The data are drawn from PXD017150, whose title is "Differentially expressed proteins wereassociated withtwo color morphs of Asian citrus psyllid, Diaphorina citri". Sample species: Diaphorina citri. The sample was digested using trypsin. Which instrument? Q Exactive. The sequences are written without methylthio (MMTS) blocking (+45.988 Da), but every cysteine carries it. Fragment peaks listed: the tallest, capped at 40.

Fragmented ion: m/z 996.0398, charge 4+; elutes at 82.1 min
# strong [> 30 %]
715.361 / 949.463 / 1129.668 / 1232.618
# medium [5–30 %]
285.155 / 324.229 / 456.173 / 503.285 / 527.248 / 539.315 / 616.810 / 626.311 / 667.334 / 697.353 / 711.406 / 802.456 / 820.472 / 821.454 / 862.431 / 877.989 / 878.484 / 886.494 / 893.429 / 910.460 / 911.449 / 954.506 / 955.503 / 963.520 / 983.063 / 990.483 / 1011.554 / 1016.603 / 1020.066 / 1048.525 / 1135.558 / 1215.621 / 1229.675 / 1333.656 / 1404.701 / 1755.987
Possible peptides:
#1 GLNPTDVNVPVIGGHAGITIIPLISQATPSVSFPDDQLK [strong]
Formula: C179H290N46O56 | Monoisotopic mass: 3980.1259 Da | Error: +1.1 ppm | Matched intensity: 76% | Cleavages seen: 14 of 38 | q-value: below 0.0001 | Residues the ladder does not order: G1-N3, P4-V7, N8-V9, P10-I20, P22-Q26, P34-D35, D36-K39
Peak identities:
| m/z | ion |
|---|---|
| 285.155 | b3 |
| 324.229 | int. IIP |
| 456.173 | int. PDDQ |
| 503.285 | y4 |
| 527.248 | int. PTDVN |
| 539.315 | int. PLISQ |
| 616.810 | y11^2+ |
| 626.311 | int. PTDVNV |
| 667.334 | y12^2+ |
| 697.353 | b7 |
| 715.361 | y6 |
| 862.431 | y7 |
| 893.429 | b9-NH3 |
| 910.460 | b9 |
| 949.463 | y8 |
| 954.506 | b20-H2O^2+ |
| 963.520 | b20^2+ |
| 990.483 | b10-NH3 |
| 1011.554 | b21-NH3^2+ |
| 1020.066 | b21^2+ |
| 1048.525 | y9 |
| 1135.558 | y10 |
| 1232.618 | y11 |
| 1333.656 | y12 |
| 1404.701 | y13 |